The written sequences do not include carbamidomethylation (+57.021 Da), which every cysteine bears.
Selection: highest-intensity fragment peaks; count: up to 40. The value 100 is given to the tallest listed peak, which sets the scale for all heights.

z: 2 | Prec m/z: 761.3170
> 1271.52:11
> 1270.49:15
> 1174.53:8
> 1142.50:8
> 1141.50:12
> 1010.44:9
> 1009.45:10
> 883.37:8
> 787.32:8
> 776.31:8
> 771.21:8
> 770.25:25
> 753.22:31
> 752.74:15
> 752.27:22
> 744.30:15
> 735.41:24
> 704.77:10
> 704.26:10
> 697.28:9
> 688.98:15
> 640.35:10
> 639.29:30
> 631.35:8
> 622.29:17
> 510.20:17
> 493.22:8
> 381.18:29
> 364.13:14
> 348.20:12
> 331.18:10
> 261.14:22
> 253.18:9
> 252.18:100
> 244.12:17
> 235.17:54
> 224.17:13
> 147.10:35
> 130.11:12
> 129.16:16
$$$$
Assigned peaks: 129.16 -> y1-H2O, 147.10 -> y1, 224.17 -> a2, 235.17 -> b2-NH3, 244.12 -> y2-NH3, 252.18 -> b2, 261.14 -> y2, 331.18 -> y3-NH3, 348.20 -> y3, 364.13 -> b3-NH3, 381.18 -> b3, 493.22 -> b4-NH3, 510.20 -> b4, 622.29 -> b5-NH3, 631.35 -> b10++, 639.29 -> b5, 640.35 -> b5 13C, 704.77 -> y11++, 735.41 -> y6-NH3, 770.25 -> b6, 771.21 -> b6 13C, 883.37 -> y7, 1009.45 -> b8-H2O, 1141.50 -> y9, 1142.50 -> y9 13C, 1174.53 -> b9, 1270.49 -> y10, 1271.52 -> y10 13C
Candidate peptides:
- NHEEEMKEFSNQ (confidence 99%)
Precursor error: -0.5 ppm
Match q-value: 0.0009
Protein match: Keratin, type I cytoskeletal 13 (KRT13, P13646)
Observed mass: 1520.619 Da
Termini: one end was not made by the enzyme

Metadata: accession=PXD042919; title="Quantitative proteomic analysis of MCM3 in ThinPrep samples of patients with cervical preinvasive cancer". The sample derives from Homo sapiens. Sample conditions: material: cervical cytology cells (ThinPrep liquid-based sample); method: Orbitrap Fusion Lumos, DDA. Cleavage enzyme: trypsin. Fragment tolerance: 0.5 m/z.